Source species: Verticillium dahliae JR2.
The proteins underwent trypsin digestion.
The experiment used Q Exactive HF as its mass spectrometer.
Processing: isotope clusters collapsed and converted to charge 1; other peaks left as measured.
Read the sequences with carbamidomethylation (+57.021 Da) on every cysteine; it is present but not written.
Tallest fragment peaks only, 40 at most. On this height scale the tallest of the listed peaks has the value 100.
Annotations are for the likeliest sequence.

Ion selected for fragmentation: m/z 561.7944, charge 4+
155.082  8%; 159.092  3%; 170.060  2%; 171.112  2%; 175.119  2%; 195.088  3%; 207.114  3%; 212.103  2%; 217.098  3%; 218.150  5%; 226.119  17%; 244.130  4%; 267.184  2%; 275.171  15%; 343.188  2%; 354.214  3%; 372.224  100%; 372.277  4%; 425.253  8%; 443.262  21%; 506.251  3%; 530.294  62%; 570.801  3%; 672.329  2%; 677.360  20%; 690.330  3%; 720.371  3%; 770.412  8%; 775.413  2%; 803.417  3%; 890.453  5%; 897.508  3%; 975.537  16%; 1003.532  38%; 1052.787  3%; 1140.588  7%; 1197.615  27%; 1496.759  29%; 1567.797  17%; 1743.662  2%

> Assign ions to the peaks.
372.224 (y4), 530.294 (y6), 1003.532 (b8), 1496.759 (b13), 1197.615 (b10), 443.262 (y5), 677.360 (y7), 1567.797 (b14), 226.119 (int. APG), 975.537 (a8), 275.171 (y3), 155.082 (int. PG), 1140.588 (b9), 218.150 (y2), 890.453 (b7), 195.088 (int. HG), 506.251 (b3), 803.417 (b6), 159.092 (immonium W), 690.330 (b5), 354.214 (y4-H2O), 720.371 (b12 2+), 570.801 (b9 2+), 343.188 (b2), 171.112 (int. GI), 672.329 (b5-H2O)

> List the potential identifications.
WRYPSLSIHGIEGAFSAPGAK (98%)

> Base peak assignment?
That peak, m/z 372.224, is y4: the last 4 residues (PGAK), charge 1+.

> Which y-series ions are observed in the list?
y2, y3, y4, y5, y6 and y7.

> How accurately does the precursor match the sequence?
That is an error of -0.1 ppm, since the calculated m/z is 561.7945.